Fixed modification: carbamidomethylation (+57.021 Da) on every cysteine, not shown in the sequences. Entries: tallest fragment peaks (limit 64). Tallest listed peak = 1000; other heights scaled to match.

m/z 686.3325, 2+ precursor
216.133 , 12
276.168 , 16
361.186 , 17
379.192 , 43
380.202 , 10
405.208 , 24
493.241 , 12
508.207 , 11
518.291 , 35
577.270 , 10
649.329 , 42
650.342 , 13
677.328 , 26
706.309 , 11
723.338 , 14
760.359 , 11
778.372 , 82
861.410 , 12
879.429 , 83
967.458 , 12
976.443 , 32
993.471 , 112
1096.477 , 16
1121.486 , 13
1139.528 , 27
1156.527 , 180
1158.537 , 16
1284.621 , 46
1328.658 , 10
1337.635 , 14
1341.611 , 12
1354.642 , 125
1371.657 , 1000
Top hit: SKYNTEMIETR
Chance of being right: 0.99
Also possible: none
Elemental formula: C57H94N16O21S
Calculated monoisotopic mass: 1370.6500 Da
Error: +0.3 ppm
Share of listed intensity explained: 88%
Cleavages seen: 9 of 10
From protein: KDO2-lipid IV(A) lauroyltransferase (SAMN05444388_11431, A0A1M5UKN0)
Species: Flavobacterium johnsoniae
Order not shown by the fragments: T10-R11
Marked peaks:
216.133: b2
276.168: y2
361.186: b3-H2O
379.192: b3
405.208: y3
493.241: b4
518.291: y4
577.270: b5-NH3
649.329: y5
677.328: precursor-H2O²⁺
706.309: b6-NH3
723.338: b6
760.359: y6-H2O
778.372: y6
861.410: y7-H2O
879.429: y7
967.458: b8
976.443: y8-NH3
993.471: y8
1096.477: b9
1156.527: y9
1284.621: y10
1371.657: precursor

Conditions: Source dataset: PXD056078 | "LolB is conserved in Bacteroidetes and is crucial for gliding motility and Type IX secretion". The sample analysed here came from Flavobacterium johnsoniae. Protease used: trypsin. What were the spectra measured on? timsTOF Pro.